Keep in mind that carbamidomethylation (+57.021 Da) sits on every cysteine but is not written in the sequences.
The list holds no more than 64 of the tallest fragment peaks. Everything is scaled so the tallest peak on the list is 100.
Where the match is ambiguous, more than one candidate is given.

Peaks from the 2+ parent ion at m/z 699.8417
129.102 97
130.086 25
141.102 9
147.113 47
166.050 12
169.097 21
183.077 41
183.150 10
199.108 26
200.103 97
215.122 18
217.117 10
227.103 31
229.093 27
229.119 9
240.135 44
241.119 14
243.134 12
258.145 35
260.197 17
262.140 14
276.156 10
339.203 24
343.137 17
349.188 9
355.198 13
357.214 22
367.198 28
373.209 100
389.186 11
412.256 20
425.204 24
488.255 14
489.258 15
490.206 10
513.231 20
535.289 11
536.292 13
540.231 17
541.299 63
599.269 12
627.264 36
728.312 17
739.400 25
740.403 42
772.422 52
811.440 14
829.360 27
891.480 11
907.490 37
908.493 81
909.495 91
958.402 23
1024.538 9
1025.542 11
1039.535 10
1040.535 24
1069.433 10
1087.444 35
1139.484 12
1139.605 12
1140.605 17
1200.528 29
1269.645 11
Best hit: NNNFHPGASAEIK
Confidence in the match: almost certain
Molecular formula: C60H91N19O20 | Mass error: +0.1 ppm | Explained intensity: 22% | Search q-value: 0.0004 | Protein match: Phenylalanine--tRNA ligase beta subunit (pheT, D5RE82) | Position in protein: 642-654 | Protein's organism: Fusobacterium nucleatum | Observed mass: 1397.669 Da | Stretches of unproven order: P6-E11
Fragment assignments: 129.102 y1-H2O; 130.086 y1-NH3; 147.113 y1; 229.093 b2; 260.197 y2; 343.137 b3; 490.206 b4; 513.231 internal PGASAE; 599.269 a5; 627.264 b5; 772.422 y8; 1139.484 b11

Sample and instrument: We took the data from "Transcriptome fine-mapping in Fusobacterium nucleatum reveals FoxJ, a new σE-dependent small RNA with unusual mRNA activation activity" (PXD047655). Organism: Fusobacterium nucleatum subsp. nucleatum ATCC 23726. Sample details: strain: ATCC 23726; material: cells; genome: NZ_CP028109.1. The proteins had been digested by trypsin. Run on Orbitrap Fusion, fragmented with HCD.